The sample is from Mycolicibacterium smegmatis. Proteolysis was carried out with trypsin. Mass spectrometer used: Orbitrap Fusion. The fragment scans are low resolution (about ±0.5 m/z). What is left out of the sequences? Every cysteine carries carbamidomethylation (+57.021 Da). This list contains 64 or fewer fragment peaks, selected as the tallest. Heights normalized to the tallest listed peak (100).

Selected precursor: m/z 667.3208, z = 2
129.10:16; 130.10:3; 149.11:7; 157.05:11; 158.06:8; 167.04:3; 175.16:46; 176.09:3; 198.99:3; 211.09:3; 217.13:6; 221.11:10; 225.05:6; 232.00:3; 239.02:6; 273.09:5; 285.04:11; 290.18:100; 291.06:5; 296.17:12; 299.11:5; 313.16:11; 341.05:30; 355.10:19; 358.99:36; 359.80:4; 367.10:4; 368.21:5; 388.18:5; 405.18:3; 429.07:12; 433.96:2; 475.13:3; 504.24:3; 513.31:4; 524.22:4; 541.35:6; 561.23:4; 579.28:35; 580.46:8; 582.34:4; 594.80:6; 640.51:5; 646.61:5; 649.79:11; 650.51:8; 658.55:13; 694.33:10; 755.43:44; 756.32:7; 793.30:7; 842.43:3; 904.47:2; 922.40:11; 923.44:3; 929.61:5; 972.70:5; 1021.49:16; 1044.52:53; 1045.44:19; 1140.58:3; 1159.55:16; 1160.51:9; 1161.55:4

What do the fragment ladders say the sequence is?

The neutral mass of the precursor (m/z 667.3208, 2+) is 1332.627 Da.

y series, reading in from the C-terminus, initial value water plus a proton (19.018):
y1 175.16: +156.14 = R
y2 290.18: +115.02 = D
y3 405.18: +115.00 = D
y5 579.28: +174.10 = maybe S + S
y6 694.33: +115.05 = D
y7 793.30: +98.97 = V
y8 922.40: +129.10 = E
y9 1021.49: +99.09 = V
Beyond the last y ion, up to the whole peptide (MH+): 312.14 = maybe R + R

Reading the b ions from the N-terminus, with a proton (1.007) as the start:
b(n) 157.05: +156.04 = possibly R, or G + V (order not shown)
b(n) 313.16: +156.11 = R
b(n) 541.35: +228.19 = possibly D + L/I, or E + V, or M + P, or N + N (order not shown)
b(n) 640.51: +99.16 = V
b(n) 755.43: +114.92 = D
b(n) 842.43: +87.00 = S
b(n) 929.61: +87.18 = S
b(n) 1044.52: +114.91 = D
b(n) 1159.55: +115.03 = D
MH+ less water exceeds the last b ion by 156.07, corresponding to R

Partial sequence: [gap 156.04]RVEVDSSDDR.

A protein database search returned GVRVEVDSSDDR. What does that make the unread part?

- GV: calculated 156.090, observed 156.04
Total: 1332.627 Da calculated, 1332.627 Da from the precursor.

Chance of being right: 0.99
Fragment ions: a2 129.10 | b2 157.05 | y1 175.16 | y2-NH3 273.09 | y2 290.18 | b3-NH3 296.17 | b3 313.16 | y3 405.18 | y4-NH3 475.13 | a5 513.31 | b5-NH3 524.22 | b5 541.35 | y5-H2O 561.23 | y5 579.28 | y5 iso1 580.46 | b6 640.51 | parent-H2O++ 658.55 | y6 694.33 | b7 755.43 | b7 iso1 756.32 | y7 793.30 | b8 842.43 | y8-H2O 904.47 | y8 922.40 | y8 iso1 923.44 | b9 929.61 | y9 1021.49 | b10 1044.52 | b10 iso1 1045.44 | b11 1159.55